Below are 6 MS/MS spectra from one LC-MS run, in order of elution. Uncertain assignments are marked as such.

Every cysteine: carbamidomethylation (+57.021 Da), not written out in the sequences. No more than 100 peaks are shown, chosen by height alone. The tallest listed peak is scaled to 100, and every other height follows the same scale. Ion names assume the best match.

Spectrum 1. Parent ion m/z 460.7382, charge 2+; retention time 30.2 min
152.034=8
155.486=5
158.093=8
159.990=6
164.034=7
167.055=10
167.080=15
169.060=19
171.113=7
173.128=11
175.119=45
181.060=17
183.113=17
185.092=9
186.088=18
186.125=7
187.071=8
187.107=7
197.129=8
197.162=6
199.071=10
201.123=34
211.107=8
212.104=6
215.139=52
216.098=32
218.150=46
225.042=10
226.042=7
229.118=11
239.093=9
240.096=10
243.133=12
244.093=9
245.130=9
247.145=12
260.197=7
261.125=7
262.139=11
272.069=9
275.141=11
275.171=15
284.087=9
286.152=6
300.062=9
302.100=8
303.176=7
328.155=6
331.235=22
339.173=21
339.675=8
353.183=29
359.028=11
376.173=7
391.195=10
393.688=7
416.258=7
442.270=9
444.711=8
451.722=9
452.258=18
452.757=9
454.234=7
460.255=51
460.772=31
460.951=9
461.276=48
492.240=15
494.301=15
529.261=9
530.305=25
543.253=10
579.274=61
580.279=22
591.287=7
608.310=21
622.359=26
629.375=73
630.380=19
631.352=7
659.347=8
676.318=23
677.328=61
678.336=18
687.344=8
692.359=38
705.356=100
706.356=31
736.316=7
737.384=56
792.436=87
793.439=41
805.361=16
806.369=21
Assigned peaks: y(1) +R 175.119 | y(3) +TD 391.195 | y(4) +T 492.240 | y(5) +S 579.274 | y(6) +I 692.359 | b(2) +EV 229.118 | y(1)-17 158.093 | b(2)-18 211.107 | a(2) 201.123 | y(5) M+1 580.279
Candidates:
* EVISTTDR [very high]
Modified residues: none | Protein match: Arginine biosynthesis bifunctional protein ArgJ (argJ, O67100) | Position in protein: 137-144 | Protein's organism: Aquifex aeolicus | Order not fixed by the main ion series: E1-V2, T6-D7

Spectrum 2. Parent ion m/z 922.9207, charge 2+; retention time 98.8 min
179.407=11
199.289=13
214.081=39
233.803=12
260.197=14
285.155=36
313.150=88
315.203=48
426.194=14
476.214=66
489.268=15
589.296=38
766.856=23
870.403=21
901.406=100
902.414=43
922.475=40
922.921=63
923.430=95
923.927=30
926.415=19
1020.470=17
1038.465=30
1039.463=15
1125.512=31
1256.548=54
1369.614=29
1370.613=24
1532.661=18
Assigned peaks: y(3) +PAK 315.203 | y(8) 901.406 | y(9) +H 1038.465 | y(10) +S 1125.512 | y(11) +M 1256.548 | y(12) +L 1369.614 | y(13) +Y 1532.661 | y(13)^2 766.856 | b(2) +(fo)-AN 214.081 | b(3) +V 313.150 | b(4) +Y 476.214 | b(5) +L 589.296 | y(9)-18 1020.470 | b(8)-18 926.415 | a(3) 285.155 | precursor^2 922.921 | y(8) M+1 902.414 | precursor^2 M+1 923.430 | precursor^2 M+2 923.927 | y(9) M+1 1039.463 | y(12) M+1 1370.613
Candidates:
* (fo)-ANVYLMSHPEEACPAK [high]
Modified residues: formylation on the N-terminus | Protein match: Alkyl hydroperoxide reductase C (ahpC1, O66779) | Position in protein: 172-187 | Protein's organism: Aquifex aeolicus | Order not fixed by the main ion series: A1-N2, P9-C13, P14-K16

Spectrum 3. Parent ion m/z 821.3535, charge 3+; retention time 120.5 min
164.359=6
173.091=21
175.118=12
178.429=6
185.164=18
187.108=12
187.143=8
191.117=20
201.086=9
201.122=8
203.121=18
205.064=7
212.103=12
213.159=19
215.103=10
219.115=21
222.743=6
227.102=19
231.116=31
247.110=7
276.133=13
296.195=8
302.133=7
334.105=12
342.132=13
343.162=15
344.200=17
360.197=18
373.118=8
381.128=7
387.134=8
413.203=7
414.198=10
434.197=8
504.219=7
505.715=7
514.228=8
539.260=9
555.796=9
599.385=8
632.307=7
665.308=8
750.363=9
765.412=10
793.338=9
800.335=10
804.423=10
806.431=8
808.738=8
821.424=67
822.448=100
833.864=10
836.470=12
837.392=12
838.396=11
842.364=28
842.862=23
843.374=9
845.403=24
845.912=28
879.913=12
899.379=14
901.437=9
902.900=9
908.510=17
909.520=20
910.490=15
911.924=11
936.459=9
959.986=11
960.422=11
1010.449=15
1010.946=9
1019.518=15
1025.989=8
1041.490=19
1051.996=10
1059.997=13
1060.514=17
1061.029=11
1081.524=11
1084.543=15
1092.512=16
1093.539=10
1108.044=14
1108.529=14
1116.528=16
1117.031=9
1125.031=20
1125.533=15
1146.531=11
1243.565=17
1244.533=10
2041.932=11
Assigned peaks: y(4) 434.197 | y(9)^2 514.228 | y(15)^2 842.364 | y(16)^2 +N 899.379 | b(2) +AF 219.115 | b(3) +G 276.133 | b(6) +M(ox)EL 665.308 | y(3)-17 302.133 | y(9)-17^2 505.715 | y(15)-17^2 833.864 | a(2) 191.117 | y(15)^2 M+1 842.862
Candidates:
* AFGM(ox)ELNPDEVTDEVNNHN(deam)GDK [low]

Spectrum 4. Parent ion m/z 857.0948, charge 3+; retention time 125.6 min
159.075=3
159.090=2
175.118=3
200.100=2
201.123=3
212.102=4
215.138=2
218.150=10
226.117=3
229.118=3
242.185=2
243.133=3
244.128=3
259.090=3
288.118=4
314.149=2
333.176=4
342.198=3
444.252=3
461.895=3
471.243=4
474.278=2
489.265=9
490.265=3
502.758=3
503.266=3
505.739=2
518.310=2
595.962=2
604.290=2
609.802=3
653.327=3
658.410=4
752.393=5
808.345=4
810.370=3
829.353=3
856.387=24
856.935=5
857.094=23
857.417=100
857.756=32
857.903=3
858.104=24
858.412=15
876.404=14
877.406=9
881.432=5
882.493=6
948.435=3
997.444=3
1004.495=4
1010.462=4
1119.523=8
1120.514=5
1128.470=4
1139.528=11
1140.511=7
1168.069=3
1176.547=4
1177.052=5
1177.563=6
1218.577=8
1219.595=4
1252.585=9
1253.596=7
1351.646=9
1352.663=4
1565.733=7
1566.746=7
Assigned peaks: none
Candidates: unidentified

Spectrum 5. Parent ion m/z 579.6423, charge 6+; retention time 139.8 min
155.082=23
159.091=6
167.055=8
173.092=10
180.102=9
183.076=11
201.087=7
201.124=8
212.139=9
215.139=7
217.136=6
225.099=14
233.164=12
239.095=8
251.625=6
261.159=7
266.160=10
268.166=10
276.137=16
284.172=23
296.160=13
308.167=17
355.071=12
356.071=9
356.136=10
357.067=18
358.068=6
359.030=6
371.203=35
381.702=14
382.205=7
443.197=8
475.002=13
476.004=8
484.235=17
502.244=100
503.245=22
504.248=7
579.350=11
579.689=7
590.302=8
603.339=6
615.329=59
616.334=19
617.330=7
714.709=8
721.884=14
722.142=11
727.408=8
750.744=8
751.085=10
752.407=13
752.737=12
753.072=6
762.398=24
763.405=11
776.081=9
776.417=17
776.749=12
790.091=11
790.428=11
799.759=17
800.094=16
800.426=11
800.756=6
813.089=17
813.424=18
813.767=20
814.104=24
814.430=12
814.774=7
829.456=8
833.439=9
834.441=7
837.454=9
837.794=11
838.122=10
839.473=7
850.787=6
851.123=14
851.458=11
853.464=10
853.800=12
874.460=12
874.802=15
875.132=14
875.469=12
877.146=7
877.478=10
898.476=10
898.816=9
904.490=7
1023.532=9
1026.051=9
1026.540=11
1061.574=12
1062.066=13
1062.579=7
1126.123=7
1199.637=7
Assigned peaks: y(2) +HK 284.172 | y(3) +S 371.203 | y(4) +M 502.244 | y(4)^2 251.625 | y(5) +I 615.329 | y(5)^2 308.167 | y(6) +F 762.398 | y(6)^2 381.702 | y(7) +A 833.439 | b(2) +EA 201.087 | y(2)-18 266.160 | y(4)-18 484.235 | b(2)-18 183.076 | b(3)-18 296.160 | b(4)-18 443.197 | b(16)-18^2 898.476 | a(2) 173.092 | int. MSH 356.136 | y(6)^2 M+1 382.205 | y(4) M+1 503.245 | y(4) M+2 504.248 | y(5) M+1 616.334 | y(6) M+1 763.405 | y(7) M+1 834.441
Candidates:
* EAIM(ox)KPQLMQLKGLSEQELRDLAAFIMSHK isolated at M+1 [high]
* EAIMKPQLM(ox)QLKGLSEQELRDLAAFIMSHK isolated at M+1 [very low]
Modified residues: oxidation on M4 | Protein match: Cytochrome c552 (cycB1, O66981) | Position in protein: 137-166 | Protein's organism: Aquifex aeolicus | Order not fixed by the main ion series: E1-A2, I3-A23, H29-K30

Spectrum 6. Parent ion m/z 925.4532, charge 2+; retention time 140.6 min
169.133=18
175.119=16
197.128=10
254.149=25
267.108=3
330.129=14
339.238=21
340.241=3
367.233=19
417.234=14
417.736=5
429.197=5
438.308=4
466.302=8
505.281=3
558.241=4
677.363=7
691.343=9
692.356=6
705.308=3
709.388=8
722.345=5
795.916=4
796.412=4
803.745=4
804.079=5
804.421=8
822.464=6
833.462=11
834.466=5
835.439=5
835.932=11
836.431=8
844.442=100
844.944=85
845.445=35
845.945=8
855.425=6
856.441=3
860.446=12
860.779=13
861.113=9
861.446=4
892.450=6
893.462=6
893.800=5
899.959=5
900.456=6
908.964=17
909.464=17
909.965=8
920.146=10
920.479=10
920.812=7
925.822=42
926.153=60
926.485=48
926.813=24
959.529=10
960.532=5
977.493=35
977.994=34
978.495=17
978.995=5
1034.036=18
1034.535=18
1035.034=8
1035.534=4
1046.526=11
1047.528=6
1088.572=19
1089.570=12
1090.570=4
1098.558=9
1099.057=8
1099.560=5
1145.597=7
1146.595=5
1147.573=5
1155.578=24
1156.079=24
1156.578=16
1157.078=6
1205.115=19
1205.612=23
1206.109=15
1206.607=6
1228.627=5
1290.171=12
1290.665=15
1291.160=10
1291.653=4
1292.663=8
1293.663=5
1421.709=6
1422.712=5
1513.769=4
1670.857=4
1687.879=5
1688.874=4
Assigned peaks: y(4) 505.281 | y(6) +GE 691.343 | y(7) +L 804.421 | y(9) +NQ 1046.526 | y(10) +V 1145.597 | y(11) +F 1292.663 | y(12) +E 1421.709 | b(3) +DDV 330.129 | b(4) +V 429.197 | b(5) +E 558.241 | b(6) +F 705.308 | y(9) M+1 1047.528 | y(10) M+1 1146.595 | y(11) M+1 1293.663 | y(12) M+1 1422.712
Candidates:
* DDVVEFVNQLGECVVK [high]
Modified residues: only the fixed ones | Protein match: Succinyl-CoA ligase beta subunit (sucC1, O67330) | Position in protein: 31-46 | Protein's organism: Aquifex aeolicus | Order not fixed by the main ion series: D1-V3, N8-Q9, G11-E12, C13-K16

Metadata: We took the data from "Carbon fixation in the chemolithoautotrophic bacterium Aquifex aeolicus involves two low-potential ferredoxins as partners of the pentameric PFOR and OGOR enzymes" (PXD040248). The material is from Aquifex aeolicus. Sample conditions: strain: VF5; material: cells; medium: SME mineral medium with thiosulfate under H2/CO2; time: late exponential phase; extract: total protein extract (5% SDS), S-Trap digestion. Proteins were cut into peptides with trypsin. Precursors were fragmented using HCD; instrument: Q Exactive.